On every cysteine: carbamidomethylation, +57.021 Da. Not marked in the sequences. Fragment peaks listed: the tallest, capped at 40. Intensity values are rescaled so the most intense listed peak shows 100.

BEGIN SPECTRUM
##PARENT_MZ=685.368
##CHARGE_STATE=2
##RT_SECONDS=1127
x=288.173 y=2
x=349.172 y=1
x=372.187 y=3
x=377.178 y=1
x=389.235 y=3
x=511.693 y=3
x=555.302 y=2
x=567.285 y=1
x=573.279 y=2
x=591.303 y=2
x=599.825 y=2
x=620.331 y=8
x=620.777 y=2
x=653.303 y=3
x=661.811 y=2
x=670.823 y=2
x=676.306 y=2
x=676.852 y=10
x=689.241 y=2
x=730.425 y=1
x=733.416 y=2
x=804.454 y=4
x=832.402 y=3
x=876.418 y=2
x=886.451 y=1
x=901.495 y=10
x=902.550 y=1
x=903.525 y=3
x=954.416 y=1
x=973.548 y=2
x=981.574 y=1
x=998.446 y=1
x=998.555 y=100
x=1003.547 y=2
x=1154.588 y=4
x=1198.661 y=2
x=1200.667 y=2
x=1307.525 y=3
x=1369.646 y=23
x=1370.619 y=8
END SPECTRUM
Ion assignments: y6 = 620.33; y7 +L = 733.42; y8 +A = 804.45; y9 +P = 901.50; y10 +P = 998.56; b4 = 372.19; y11-17(2+) = 555.30; b11-18 = 1003.55; p-17(2+) = 676.85
Match: TAAQPPALATVSSR
Confidence: 0.90
Alternative assignments: none close
Share of listed intensity explained: 61%
Backbone bonds with an ion: 5 of 13
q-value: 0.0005
Protein match: Calcium permease family membrane transporter (PDIGIT_LOCUS13839, A0A9W4XU15)

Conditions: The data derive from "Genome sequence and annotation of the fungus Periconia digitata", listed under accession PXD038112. The sample was sourced from Periconia digitata. Proteolytic enzyme: trypsin. The spectra were recorded on timsTOF Pro.